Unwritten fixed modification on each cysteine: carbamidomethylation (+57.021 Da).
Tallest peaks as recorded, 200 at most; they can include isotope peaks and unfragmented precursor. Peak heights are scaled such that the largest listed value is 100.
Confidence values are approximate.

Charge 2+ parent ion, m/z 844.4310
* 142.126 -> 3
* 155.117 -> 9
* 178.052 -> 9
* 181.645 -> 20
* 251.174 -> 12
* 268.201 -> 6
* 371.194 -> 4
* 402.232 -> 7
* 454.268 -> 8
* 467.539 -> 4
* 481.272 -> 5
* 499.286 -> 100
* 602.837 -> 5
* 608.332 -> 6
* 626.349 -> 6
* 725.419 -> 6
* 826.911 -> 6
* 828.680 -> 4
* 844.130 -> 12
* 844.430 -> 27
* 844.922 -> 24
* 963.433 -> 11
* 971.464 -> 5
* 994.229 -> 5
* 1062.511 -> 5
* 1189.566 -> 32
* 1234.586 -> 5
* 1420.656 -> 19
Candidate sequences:
#1 (+26.02)-LKGEATVSFDDPPSAK	40%
Labelled peaks: [(499.286, "y5"), (1189.566, "b11"), (844.430, "p^2"), (1420.656, "y14"), (251.174, "b2-NH3"), (963.433, "y9"), (454.268, "b4"), (402.232, "y4"), (268.201, "b2"), (626.349, "b6"), (725.419, "b7"), (608.332, "b6-H2O"), (1062.511, "y10"), (481.272, "y5-H2O"), (1234.586, "y12")]

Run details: Biological source: Homo sapiens. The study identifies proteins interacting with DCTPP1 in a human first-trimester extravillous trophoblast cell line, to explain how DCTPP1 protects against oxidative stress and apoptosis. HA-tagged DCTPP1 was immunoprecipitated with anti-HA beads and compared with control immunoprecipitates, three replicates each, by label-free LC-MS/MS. Anti-HA immunoprecipitation from cell lysates with Dynabeads A, SDS-PAGE, in-gel reduction, alkylation and trypsin digestion, C18 StageTip cleanup; nanoLC-MS/MS on Orbitrap, data-dependent HCD, label-free quantification with MaxQuant. Sample details: strain: HTR-8/SVneo; material: cell lysate; treatment: anti-HA immunoprecipitation; extract: anti-HA immunoprecipitate, in-gel tryptic digest. The sample was digested using trypsin. The spectra were recorded on Orbitrap Eclipse. Processing: isotope clusters collapsed and converted to charge 1; other peaks left as measured.